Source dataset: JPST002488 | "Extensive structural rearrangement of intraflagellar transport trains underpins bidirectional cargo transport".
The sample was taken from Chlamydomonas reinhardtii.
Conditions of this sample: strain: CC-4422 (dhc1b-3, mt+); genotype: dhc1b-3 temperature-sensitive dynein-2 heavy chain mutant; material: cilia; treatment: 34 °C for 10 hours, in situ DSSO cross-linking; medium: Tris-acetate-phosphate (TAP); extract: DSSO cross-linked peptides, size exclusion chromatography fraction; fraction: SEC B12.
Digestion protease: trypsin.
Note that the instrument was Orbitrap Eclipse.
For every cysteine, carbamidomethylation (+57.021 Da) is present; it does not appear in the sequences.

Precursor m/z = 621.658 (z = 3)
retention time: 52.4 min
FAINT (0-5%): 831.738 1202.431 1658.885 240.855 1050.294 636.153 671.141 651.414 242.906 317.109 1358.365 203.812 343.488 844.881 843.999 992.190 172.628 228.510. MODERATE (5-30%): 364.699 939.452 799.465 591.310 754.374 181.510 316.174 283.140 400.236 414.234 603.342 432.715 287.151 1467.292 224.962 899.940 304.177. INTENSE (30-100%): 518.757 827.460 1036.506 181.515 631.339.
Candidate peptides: {"FRPMVPVPGQYSESLR": "strong"}
Formula: C84H131N23O23S; Backbone bonds with an ion: 7 of 15; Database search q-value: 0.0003; Order not fixed by the main ion series: F1-R2, P3-V5, G9-Q10, S12-R16
Fragment assignments: 518.76 = y9++; 827.46 = b7+; 1036.51 = y9+; 631.34 = b5+; 364.70 = b6++; 939.45 = y8+; 799.47 = a7+; 591.31 = y5+; 754.37 = y6+; 316.17 = b5++; 283.14 = int. PGQ; 414.23 = b7++; 603.34 = a5+; 432.72 = y7-H2O++; 287.15 = b2-NH3+; 304.18 = b2+